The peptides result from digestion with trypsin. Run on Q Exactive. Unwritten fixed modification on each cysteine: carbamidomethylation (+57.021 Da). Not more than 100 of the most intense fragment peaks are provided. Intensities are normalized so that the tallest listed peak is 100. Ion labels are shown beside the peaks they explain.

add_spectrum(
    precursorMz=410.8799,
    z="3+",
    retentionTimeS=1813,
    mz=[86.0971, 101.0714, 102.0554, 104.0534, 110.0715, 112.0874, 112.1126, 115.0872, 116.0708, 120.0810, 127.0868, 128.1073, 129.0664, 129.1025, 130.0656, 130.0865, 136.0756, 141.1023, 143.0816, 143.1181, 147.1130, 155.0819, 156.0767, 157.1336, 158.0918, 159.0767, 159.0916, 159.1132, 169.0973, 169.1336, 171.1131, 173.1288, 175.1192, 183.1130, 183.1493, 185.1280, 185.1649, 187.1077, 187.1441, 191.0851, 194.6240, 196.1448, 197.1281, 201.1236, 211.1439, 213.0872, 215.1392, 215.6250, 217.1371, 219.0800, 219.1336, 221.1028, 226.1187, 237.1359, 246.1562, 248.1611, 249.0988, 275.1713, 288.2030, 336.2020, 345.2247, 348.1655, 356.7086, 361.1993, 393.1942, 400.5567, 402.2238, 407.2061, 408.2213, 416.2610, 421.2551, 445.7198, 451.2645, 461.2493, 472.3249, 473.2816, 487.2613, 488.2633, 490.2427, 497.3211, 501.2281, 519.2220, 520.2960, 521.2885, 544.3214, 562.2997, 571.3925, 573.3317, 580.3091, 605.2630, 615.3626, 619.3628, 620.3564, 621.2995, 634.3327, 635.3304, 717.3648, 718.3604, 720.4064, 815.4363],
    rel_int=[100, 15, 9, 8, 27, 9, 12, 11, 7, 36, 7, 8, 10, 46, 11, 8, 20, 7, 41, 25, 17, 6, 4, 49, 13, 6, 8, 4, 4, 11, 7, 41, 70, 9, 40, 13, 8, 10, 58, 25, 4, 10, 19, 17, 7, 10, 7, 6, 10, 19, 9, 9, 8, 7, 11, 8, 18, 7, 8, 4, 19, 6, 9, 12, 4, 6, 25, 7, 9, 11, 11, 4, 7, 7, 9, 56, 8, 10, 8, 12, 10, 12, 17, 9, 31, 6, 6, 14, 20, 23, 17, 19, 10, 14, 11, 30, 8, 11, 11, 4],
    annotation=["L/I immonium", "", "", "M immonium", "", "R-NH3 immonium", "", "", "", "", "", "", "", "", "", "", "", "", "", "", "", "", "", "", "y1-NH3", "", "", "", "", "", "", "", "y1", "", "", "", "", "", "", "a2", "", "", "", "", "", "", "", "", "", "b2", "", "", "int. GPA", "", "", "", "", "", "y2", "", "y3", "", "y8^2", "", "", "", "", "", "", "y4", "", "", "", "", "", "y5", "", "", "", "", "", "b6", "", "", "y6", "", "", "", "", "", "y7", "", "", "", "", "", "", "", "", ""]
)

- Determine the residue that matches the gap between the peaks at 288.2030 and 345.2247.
  Here the gap is 57.0217, a match for glycine (G) with its residue mass of 57.0215.

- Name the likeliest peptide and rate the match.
  SMVSGGPAAGAGLR
Certainty: 99%

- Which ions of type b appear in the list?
  b2 and b6.

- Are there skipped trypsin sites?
  None present.

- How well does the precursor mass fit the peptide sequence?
  The calculated m/z is 410.8802, so the error is -0.6 ppm.